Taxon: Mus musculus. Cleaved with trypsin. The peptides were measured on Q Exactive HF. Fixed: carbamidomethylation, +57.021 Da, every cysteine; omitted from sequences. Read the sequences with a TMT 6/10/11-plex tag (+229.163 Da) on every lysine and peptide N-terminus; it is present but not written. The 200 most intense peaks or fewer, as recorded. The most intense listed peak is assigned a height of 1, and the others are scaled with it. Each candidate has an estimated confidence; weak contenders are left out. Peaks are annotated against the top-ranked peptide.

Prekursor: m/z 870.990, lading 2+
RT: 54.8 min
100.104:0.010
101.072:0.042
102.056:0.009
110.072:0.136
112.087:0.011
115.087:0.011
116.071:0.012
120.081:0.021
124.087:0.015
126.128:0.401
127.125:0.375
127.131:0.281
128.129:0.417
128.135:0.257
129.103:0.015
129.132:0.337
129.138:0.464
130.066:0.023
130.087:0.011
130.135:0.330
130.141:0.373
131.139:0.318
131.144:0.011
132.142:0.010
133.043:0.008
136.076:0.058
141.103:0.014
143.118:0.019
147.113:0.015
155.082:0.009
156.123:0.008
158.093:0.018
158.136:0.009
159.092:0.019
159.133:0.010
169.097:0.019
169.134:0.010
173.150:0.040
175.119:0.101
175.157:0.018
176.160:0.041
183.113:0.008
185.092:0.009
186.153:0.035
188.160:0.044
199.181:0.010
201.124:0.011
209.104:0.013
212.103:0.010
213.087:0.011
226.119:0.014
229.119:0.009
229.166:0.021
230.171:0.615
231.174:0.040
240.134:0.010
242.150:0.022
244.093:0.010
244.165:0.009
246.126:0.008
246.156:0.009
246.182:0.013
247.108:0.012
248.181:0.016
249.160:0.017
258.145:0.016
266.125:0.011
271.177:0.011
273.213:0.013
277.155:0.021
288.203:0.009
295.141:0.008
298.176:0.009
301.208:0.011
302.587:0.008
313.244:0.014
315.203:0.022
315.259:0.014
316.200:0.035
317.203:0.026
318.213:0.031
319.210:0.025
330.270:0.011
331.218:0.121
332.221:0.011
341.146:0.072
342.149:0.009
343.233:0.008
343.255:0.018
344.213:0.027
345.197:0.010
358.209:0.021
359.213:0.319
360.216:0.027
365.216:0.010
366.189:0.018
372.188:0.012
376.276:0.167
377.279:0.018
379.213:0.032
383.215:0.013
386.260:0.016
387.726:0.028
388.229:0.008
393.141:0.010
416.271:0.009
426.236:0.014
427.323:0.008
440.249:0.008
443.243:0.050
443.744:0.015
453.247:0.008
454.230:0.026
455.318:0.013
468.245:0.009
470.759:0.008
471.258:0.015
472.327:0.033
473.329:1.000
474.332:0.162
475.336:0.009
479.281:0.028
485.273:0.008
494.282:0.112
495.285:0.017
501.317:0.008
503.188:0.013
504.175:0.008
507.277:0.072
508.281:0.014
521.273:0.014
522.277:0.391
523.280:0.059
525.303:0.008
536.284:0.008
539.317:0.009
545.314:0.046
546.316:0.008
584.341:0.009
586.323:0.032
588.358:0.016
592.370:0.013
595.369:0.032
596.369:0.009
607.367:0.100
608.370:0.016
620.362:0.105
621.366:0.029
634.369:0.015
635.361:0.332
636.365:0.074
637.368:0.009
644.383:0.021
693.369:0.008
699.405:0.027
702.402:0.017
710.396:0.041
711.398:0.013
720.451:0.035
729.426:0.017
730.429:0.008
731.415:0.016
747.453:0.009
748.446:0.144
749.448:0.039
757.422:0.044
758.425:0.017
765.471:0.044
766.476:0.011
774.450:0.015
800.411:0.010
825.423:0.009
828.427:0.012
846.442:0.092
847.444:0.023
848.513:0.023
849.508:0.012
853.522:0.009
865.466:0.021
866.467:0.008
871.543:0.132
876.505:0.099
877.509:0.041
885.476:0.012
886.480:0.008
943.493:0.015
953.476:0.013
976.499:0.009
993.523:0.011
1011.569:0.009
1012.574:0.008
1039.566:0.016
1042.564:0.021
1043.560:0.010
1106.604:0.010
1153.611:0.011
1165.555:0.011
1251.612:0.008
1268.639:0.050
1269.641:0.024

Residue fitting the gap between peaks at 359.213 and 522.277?
The residue matching the gap of 163.064 is tyrosine (Y), residue mass 163.063.

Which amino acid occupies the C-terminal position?
Lysine, written K.

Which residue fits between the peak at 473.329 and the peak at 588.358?
gap=115.029; residue=aspartate (D); residue mass=115.027

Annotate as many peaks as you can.
376.276 → y1 +K
473.329 → y2 +P
588.358 → y3 +D
702.402 → y4 +N
865.466 → y5 +Y
993.523 → y6 +Q
1106.604 → y7 +L
359.213 → b1 +E
522.277 → b2 +Y
635.361 → b3 +L
748.446 → b4 +L
876.505 → b5 +Q
1039.566 → b6 +Y
1153.611 → b7 +N
1268.639 → b8 +D
455.318 → y2-18
976.499 → y6-17
1251.612 → b8-17
331.218 → a1
494.282 → a2
607.367 → a3
720.451 → a4
848.513 → a5
1011.569 → a6
185.092 → internal-DP-28
213.087 → internal-DP
242.150 → internal-LQ
249.160 → internal-YL-28
277.155 → internal-YL
393.141 → internal-YND
101.072 → immonium Q
102.056 → immonium E
136.076 → immonium Y
230.171 → tag ion
126.128 → reporter
127.125 → reporter
127.131 → reporter
128.129 → reporter
128.135 → reporter
129.132 → reporter
129.138 → reporter
130.135 → reporter
130.141 → reporter
131.139 → reporter
131.144 → reporter
132.142 → reporter 13C
231.174 → tag ion 13C
332.221 → a1 13C
360.216 → b1 13C
377.279 → y1 13C
474.332 → y2 13C
475.336 → y2 13C2
495.285 → a2 13C
523.280 → b2 13C
608.370 → a3 13C
636.365 → b3 13C
637.368 → b3 13C2
749.448 → b4 13C
866.467 → y5 13C
877.509 → b5 13C
1012.574 → a6 13C
1269.641 → b8 13C

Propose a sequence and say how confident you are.
EYLLQYNDPK
Confidence in the match: very strong, 99%